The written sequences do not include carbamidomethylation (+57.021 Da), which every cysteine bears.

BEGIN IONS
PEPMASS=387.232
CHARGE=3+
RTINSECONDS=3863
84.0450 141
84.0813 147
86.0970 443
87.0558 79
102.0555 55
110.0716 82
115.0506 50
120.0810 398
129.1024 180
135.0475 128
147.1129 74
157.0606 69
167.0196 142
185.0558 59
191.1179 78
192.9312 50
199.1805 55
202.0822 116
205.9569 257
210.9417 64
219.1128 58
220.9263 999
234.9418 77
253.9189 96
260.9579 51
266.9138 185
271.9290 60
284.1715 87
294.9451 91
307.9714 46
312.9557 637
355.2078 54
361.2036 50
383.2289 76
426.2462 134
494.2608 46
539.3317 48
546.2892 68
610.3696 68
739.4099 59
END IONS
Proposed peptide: no reliable match

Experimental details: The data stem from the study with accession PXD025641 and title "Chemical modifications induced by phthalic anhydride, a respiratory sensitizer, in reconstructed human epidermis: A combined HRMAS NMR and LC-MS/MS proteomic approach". Species of origin: Homo sapiens. Proteins precipitated with ammonium acetate in methanol, reduced with DTT, alkylated with iodoacetamide, trypsin digested; C18 nanoLC (160 min gradient), Orbitrap with HCD fragmentation, data-dependent MS/MS. Sample conditions: material: reconstructed human epidermis. Digestion protease: trypsin. Acquisition was done on Q Exactive HF.